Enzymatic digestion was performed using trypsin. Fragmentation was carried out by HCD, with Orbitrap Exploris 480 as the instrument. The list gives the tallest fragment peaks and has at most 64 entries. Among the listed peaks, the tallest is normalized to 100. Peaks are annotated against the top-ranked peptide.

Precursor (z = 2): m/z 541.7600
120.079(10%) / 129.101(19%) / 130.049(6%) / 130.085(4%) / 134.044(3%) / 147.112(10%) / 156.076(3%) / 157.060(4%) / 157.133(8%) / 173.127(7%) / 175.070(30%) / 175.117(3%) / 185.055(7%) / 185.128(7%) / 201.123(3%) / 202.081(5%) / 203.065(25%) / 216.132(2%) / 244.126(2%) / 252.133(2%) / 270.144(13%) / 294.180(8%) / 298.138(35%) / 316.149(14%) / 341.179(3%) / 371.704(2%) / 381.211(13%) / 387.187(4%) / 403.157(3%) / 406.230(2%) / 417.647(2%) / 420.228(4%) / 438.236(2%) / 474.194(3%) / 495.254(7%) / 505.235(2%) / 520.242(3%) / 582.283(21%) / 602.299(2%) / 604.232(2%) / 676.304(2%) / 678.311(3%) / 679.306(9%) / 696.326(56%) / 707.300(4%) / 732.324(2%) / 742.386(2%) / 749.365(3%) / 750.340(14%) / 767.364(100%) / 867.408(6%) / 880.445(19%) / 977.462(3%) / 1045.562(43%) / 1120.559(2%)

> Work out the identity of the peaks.
y1 +K 147.112
y2 +F 294.180
y3 +S 381.211
y4 +N 495.254
y5 +S 582.283
y6 +N 696.326
y7 +A 767.364
y8 +L 880.445
b2 +DS 203.065
b3 +L 316.149
b4 +A 387.187
y1-H2O 129.101
y1-NH3 130.085
y6-H2O 678.311
y6-NH3 679.306
y7-NH3 750.340
b2-H2O 185.055
b3-H2O 298.138
a2 175.070
int(LA-CO) 157.133
int(SL-CO) 173.127
int(LA) 185.128
int(SL) 201.123
int(NS) 202.081
int(NSNS) 403.157
immonium F 120.079

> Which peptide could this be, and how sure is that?
DSLANSNSFK
Assignment confidence: very strong, 99%
Other contenders: nothing close